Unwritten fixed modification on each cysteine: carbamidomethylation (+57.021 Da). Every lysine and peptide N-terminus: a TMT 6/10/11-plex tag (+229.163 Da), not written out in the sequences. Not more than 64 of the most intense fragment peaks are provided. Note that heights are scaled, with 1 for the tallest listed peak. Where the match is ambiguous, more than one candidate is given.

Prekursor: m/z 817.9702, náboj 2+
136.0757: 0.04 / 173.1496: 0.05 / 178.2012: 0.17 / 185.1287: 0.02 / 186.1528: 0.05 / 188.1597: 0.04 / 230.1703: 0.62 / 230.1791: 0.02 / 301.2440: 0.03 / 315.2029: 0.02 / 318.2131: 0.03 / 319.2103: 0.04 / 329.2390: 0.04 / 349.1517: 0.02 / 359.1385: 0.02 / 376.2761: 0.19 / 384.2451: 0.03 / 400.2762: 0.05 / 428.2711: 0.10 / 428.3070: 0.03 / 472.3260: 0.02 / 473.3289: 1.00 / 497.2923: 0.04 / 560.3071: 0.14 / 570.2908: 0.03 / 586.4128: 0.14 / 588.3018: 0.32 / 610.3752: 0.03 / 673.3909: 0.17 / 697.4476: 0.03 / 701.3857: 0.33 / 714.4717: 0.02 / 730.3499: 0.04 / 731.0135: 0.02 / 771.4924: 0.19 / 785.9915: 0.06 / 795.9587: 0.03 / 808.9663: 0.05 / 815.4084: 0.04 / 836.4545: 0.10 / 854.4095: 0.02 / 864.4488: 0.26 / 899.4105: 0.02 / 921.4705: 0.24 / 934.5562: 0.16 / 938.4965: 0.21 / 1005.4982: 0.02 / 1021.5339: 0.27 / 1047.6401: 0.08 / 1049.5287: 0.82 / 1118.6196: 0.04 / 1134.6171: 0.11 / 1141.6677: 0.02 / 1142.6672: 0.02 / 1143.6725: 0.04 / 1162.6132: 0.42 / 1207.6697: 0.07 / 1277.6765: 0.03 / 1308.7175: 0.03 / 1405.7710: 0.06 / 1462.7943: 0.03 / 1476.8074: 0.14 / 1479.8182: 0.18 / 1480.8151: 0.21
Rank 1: PTCLYGQLPK [secure]
Molecular formula: C69[13C]8H125N15[15N]2O19S
Monoisotopic mass: 1633.9267 Da
Error: -0.5 ppm
Matched intensity: 76%
Bonds covered: 9 of 9
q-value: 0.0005
Precursor neutral mass: 1633.926 Da
Ions assigned: 136.08 Y immonium, 230.17 intact tag, 349.15 internal-YGQ, 376.28 y1, 400.28 a2, 428.27 b2, 473.33 y2, 560.31 a3, 570.29 b3-H2O, 586.41 y3, 588.30 b3, 673.39 a4, 697.45 y4-NH3, 701.39 b4, 714.47 y4, 771.49 y5, 808.97 precursor-H2O++, 836.45 a5, 864.45 b5, 921.47 b6, 934.56 y6, 1021.53 a7, 1047.64 y7, 1049.53 b7, 1134.62 a8, 1162.61 b8, 1207.67 y8, 1308.72 y9

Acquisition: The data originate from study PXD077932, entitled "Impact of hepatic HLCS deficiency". Species of origin: Mus musculus. The proteins underwent trypsin digestion. Acquired on Orbitrap Fusion Lumos with HCD.